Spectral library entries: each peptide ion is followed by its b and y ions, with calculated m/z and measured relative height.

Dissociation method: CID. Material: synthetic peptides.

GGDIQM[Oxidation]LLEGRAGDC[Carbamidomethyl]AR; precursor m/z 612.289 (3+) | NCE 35
230.077(6) b3
343.161(8) b4
403.190(4) y7^2
406.187(8) y3
431.701(47) y8^2
471.220(5) b5
496.222(42) y9^2
521.214(2) y4
552.764(30) y10^2
578.235(7) y5
593.798(15) b11^2
618.255(1) b6
629.316(4) b12^2
649.272(6) y6
657.827(3) b13^2
682.824(49) y12^2
715.341(9) b14^2
731.339(8) b7
746.853(100) y13^2
795.356(8) b15^2
803.395(11) y14^2
830.875(1) b16^2
844.423(30) b8
860.909(6) y15^2
973.466(9) b9
991.437(1) y9

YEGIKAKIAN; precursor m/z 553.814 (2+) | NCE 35
204.098(8) y2
293.113(56) b2
317.182(6) y3
322.708(8) y6^2
331.679(3) b6^2
350.135(53) b3
379.250(3) y7^2
395.727(6) b7^2
407.761(100) y8^2
445.277(22) y4
452.269(14) b8^2
463.219(42) b4
472.282(22) y9^2
487.787(47) b9^2
516.314(50) y5
591.314(58) b5
644.409(83) y6
662.351(64) b6
757.493(14) y7
790.446(14) b7
814.515(61) y8
903.530(31) b8
943.557(3) y9
974.567(47) b9

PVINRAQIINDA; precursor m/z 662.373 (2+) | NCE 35
197.128(3) b2
205.082(1) y2
310.213(4) b3
319.125(21) y3
326.200(2) b6^2
390.230(10) b7^2
424.255(3) b4
432.209(22) y4
446.772(42) b8^2
503.314(19) b9^2
545.293(21) y5
560.335(53) b10^2
564.312(3) y10^2
580.357(19) b5
613.846(5) y11^2
617.849(100) b11^2
651.394(15) b6
673.352(3) y6
744.389(7) y7
779.452(59) b7
892.536(100) b8
900.490(4) y8
1005.620(89) b9
1014.533(11) y9
1119.663(3) b10
1127.617(19) y10

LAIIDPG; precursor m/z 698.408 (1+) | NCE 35
288.119(4) y3
298.213(12) b3
401.203(4) y4
411.297(11) b4
514.287(3) y5
526.324(100) b5
585.324(3) y6
623.376(7) b6

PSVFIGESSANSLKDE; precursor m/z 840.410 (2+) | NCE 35
284.160(6) b3
391.182(17) y3
431.229(17) b4
432.209(3) y8^2
504.266(5) y4
544.313(17) b5
591.298(10) y5
601.334(3) b6
625.299(2) y12^2
698.833(2) y13^2
705.341(13) y6
709.370(3) b14^2
730.377(14) b7
748.367(4) y14^2
766.883(48) b15^2
776.378(16) y7
791.883(4) y15^2
817.409(13) b8
863.411(15) y8
904.441(3) b9
950.443(31) y9
975.478(6) b10
1079.485(15) y10
1089.521(11) b11
1136.507(100) y11
1176.553(7) b12
1249.591(36) y12
1289.637(13) b13
1396.659(25) y13
1417.732(2) b14
1495.728(5) y14
1582.760(2) y15